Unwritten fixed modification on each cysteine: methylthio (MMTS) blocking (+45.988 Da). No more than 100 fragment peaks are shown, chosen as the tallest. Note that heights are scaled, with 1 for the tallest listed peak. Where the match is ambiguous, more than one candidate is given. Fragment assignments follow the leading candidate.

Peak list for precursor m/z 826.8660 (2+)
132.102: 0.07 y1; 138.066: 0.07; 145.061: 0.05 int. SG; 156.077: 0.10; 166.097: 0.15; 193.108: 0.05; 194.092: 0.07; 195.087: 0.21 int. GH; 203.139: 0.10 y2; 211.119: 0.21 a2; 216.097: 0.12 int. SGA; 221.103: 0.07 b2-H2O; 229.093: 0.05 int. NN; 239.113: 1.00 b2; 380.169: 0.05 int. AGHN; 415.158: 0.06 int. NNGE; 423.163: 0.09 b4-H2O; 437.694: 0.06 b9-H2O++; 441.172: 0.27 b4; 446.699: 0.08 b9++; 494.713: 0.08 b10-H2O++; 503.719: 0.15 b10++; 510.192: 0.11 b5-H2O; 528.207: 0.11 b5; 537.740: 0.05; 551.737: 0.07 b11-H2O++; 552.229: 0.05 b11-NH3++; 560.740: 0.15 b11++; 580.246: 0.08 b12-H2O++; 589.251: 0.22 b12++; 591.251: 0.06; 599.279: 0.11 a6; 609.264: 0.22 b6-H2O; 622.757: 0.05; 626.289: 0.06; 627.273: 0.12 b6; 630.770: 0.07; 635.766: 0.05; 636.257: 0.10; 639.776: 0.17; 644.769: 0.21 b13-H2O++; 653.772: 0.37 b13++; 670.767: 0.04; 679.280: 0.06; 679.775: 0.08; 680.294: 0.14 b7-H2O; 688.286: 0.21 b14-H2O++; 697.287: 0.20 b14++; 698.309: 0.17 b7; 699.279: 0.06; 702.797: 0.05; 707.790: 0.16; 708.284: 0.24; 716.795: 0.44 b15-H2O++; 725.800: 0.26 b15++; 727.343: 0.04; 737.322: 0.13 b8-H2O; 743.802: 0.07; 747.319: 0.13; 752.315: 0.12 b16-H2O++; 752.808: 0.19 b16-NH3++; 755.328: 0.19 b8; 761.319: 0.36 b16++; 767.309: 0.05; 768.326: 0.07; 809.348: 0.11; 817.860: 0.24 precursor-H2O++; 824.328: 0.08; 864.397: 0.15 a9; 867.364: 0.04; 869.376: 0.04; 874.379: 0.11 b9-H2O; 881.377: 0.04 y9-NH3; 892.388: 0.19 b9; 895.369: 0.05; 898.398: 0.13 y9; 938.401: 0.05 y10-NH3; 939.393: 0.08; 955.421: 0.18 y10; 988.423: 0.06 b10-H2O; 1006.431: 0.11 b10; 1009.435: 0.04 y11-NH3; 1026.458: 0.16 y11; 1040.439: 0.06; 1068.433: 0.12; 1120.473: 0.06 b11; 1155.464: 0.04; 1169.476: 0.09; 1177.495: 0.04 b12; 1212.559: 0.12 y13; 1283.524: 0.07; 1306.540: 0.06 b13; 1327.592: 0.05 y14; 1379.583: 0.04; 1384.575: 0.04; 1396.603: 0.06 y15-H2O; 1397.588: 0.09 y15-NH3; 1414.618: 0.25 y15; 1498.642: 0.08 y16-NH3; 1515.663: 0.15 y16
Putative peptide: HTSDSVAGHNNGESGAL (99%)
Modified residues: none
Molecular formula: C65H101N23O28
Calculated mass: 1651.7186 Da
Precursor error: -0.7 ppm
Precursor neutral mass: 1651.717 Da
Residues whose order the peaks leave open: none

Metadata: The sample is from Marchantia polymorpha. Digestion protease: trypsin. Run on Orbitrap Exploris 480, fragmented with HCD.